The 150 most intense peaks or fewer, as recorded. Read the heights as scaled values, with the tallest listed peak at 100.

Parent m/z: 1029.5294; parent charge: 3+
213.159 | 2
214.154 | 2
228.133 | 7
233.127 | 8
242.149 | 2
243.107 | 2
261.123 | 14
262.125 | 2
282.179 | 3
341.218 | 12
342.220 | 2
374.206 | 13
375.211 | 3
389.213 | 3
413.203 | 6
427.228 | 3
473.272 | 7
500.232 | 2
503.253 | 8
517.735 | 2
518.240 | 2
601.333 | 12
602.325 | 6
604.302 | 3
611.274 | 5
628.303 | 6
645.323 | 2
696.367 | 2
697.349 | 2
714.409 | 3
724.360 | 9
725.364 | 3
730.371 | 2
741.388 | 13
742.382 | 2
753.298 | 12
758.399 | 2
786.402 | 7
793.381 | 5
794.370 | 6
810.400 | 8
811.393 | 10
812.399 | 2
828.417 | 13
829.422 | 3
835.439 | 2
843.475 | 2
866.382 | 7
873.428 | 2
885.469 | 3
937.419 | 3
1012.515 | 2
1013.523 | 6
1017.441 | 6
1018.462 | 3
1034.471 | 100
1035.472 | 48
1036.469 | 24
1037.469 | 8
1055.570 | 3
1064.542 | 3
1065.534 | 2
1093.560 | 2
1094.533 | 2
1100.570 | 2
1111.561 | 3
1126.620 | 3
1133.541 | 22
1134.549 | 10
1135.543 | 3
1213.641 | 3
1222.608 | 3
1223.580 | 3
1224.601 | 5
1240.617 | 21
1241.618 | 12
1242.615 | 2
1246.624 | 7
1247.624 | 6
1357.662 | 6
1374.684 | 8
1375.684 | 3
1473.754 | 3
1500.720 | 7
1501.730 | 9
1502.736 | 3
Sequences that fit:
#1 IANQSNLSPSVEPYIVQLVPAIC[+45.9877]TNAGNK [99%]
Mods: methylthio (MMTS) blocking on C23
Formula: C134H220N36O43S2
Calculated monoisotopic mass: 3085.5576 Da
Precursor error: +2.8 ppm
Share of listed intensity explained: 87%
Cleavages seen: 18 of 28
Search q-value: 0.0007
Protein: Elongation factor 3A (YEF3, P16521)
Stretches of unproven order: I1-Q4, S5-N6, P9-V11, P13-Y14, A26-K29
Ions assigned:
- 213.159: int(IV)
- 214.154: int(QL-CO)
- 228.133: int(NL)
- 233.127: int(PY-CO)
- 242.149: int(QL)
- 243.107: int(NQ)
- 261.123: int(PY)
- 262.125: int(PY) M+1
- 282.179: int(PAI)
- 341.218: int(IVQ)
- 342.220: int(IVQ) M+1
- 374.206: int(PYI)
- 375.211: int(PYI) M+1
- 389.213: y4
- 413.203: int(PSVE)
- 427.228: b4
- 473.272: int(PYIV)
- 503.253: y5
- 517.735: y10²⁺
- 518.240: y10²⁺ M+1
- 601.333: int(PYIVQ)
- 604.302: y6
- 611.274: b6-NH3
- 628.303: b6
- 724.360: b7-NH3
- 725.364: b7-NH3 M+1
- 741.388: b7
- 753.298: y7
- 810.400: b8-H2O
- 811.393: b8-NH3
- 812.399: b8-NH3 M+1
- 828.417: b8
- 829.422: b8 M+1
- 866.382: y8
- 937.419: y9
- 1017.441: y10-NH3
- 1034.471: y10
- 1035.472: y10 M+1
- 1036.469: y10 M+2
- 1037.469: y10 M+3
- 1093.560: b11-H2O
- 1094.533: b11-NH3
- 1111.561: b11
- 1133.541: y11
- 1134.549: y11 M+1
- 1135.543: y11 M+2
- 1222.608: b12-H2O
- 1223.580: b12-NH3
- 1240.617: b12
- 1241.618: b12 M+1
- 1242.615: b12 M+2
- 1246.624: y12
- 1247.624: y12 M+1
- 1357.662: y13-NH3
- 1374.684: y13
- 1375.684: y13 M+1
- 1473.754: y14
- 1500.720: b14
- 1501.730: b14 M+1
- 1502.736: b14 M+2

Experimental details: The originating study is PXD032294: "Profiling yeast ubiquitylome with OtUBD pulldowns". The biological material was derived from Saccharomyces cerevisiae. Sample details: material: whole cell lysate, affinity pulldown eluate; medium: YPD; time: mid-exponential phase. Cleavage enzyme: trypsin. Note that the instrument was Q Exactive.